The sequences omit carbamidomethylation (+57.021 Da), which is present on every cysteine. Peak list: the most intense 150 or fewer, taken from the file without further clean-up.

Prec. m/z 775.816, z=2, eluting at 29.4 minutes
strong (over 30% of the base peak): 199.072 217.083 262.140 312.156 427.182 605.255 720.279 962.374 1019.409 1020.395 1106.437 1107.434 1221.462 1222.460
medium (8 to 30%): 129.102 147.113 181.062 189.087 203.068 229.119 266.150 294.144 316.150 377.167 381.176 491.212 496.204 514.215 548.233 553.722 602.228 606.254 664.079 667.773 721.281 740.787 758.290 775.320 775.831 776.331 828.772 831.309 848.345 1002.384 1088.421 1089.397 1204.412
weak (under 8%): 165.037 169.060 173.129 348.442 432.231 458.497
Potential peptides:
1. ESLDSGNQN(+0.98)GGNDDK, probability 0.99
Share of listed intensity explained: 82%
Bond coverage: 13 of 14
Protein: Ferry endosomal RAB5 effector complex subunit 3 (FERRY3, Q9NQ89)
Protein positions: 385-399
Precursor neutral mass: 1549.617 Da
Annotation: 1106.44 is y11 | 605.26 is y6 | 720.28 is y7 | 1019.41 is y10 | 1221.46 is y12 | 262.14 is y2 | 312.16 is b3-H2O | 217.08 is b2 | 1222.46 is y12 iso1 | 199.07 is b2-H2O | 1107.43 is y11 iso1 | 427.18 is b4-H2O | 962.37 is y9 | 514.22 is b5-H2O | 316.15 is int SLD | 831.31 is y8-NH3 | 721.28 is y7 iso1 | 377.17 is y3 | 606.25 is y6 iso1 | 129.10 is y1-H2O | 848.35 is y8 | 602.23 is y12-H2O++ | 491.21 is y4 | 229.12 is int LD | 553.72 is y11++ | 203.07 is int DS | 189.09 is a2 | 667.77 is y13++ | 1088.42 is y11-H2O | 548.23 is y5 | 147.11 is y1 | 1089.40 is y11-NH3 | 1002.38 is y10-NH3

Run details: Organism of origin: Homo sapiens. Recorded for this sample: material: colorectal tissue, microdissected cells (FFPE); clinical group: adenoma. Protease for the digest: trypsin. Fragmentation was done with HCD.